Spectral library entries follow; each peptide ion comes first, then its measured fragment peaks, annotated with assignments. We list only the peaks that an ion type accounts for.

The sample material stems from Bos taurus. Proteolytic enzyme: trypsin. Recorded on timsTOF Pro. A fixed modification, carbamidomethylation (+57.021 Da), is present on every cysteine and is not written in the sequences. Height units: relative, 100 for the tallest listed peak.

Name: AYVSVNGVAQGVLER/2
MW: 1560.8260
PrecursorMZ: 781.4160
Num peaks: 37
207.111 7 a2
235.109 10 b2
334.172 17 b3
358.168 5 int(SVNG)
403.193 40 b4-H2O
417.240 14 y3
421.205 17 b4
492.279 5 a5
502.261 25 b5-H2O
516.308 5 y4
520.277 7 b5
521.783 3 y10 2+
556.312 7 y5-NH3
573.328 27 y5
606.320 6 y12-NH3 2+
634.314 6 b6
664.362 6 y13 2+
673.332 3 b7-H2O
684.359 8 y6-NH3
691.336 11 b7
701.386 46 y6
755.407 8 y7-NH3
762.410 3 a8
772.391 17 b8-H2O
772.428 73 y7
790.403 6 b8
843.428 5 b9-H2O
871.488 15 y8
911.491 4 y9-NH3
928.513 66 y9
989.502 7 b10
1025.533 9 y10-NH3
1042.554 100 y10
1141.623 12 y11
1228.659 37 y12
1310.697 3 y13-NH3
1327.719 9 y13
Confidence: 99%

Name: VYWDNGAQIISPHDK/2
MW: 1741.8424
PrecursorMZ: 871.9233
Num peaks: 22
322.147 6 int(SPH)
449.211 5 b3
478.250 4 y4-H2O
496.244 19 y4
583.280 46 y5
590.298 7 y11 2+
696.357 19 y6
732.355 5 b13-H2O 2+
735.302 6 b6
740.862 32 y13 2+
806.348 5 b7
809.446 33 y7
813.884 11 y14-NH3 2+
822.382 6 y14 2+
862.911 13 parent-H2O 2+
917.376 9 b8-NH3
920.469 4 y8-NH3
937.509 17 y8
1047.482 13 b9
1065.555 14 y10
1179.615 13 y11
1742.829 100 parent
Confidence: 99%

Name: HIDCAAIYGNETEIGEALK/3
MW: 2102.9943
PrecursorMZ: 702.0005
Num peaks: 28
301.109 2 int(GNE)
331.232 2 y3
335.132 9 int(YGN)
391.183 3 b7 2+
464.172 4 int(YGNE)
517.292 25 y5
552.278 3 y10 2+
597.238 26 b5
630.376 22 y6
640.282 6 a6
653.810 7 y12-NH3 2+
668.276 81 b6
673.287 4 b12 2+
741.409 3 y7-H2O
753.367 10 a7
759.415 18 y7
781.358 100 b7
860.464 49 y8
944.421 30 b8
971.496 4 y9-H2O
989.512 9 y9
1001.444 10 b9
1103.552 14 y10
1142.551 15 y11-H2O
1160.573 28 y11
1244.529 3 b11
1306.607 5 y12-NH3
1323.641 9 y12
Confidence: 99%